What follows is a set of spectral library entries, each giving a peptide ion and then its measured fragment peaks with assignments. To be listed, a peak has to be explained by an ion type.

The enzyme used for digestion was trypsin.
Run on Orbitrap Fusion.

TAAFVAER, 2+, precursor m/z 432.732
115.086 0.02 (internal AA-CO)
120.081 0.09 (imm. F)
143.081 0.02 (internal AA)
145.097 0.92 (a2)
155.081 0.02 (b2-H2O)
158.092 0.02 (y1-NH3)
173.092 0.77 (b2)
175.119 0.17 (y1)
191.118 0.14 (internal AF-CO)
201.087 0.02 (internal AE)
219.113 0.08 (internal AF)
219.149 0.03 (internal FV-CO)
226.118 0.04 (b3-H2O)
244.129 0.26 (b3)
247.144 0.02 (internal FV)
287.135 0.03 (y2-NH3)
290.150 0.02 (internal AAF)
304.162 0.03 (y2)
311.172 0.03 (y5^2)
318.181 0.04 (internal AFV)
358.173 0.07 (y3-NH3)
363.203 0.04 (a4)
375.199 0.30 (y3)
389.219 0.01 (internal AAFV)
391.198 0.02 (b4)
457.242 0.02 (y4-NH3)
474.268 0.51 (y4)
604.310 0.02 (y5-NH3)
621.336 0.55 (y5)
675.349 0.01 (y6-NH3)
692.372 1.00 (y6)
763.409 0.10 (y7)
Estimated confidence: 0.99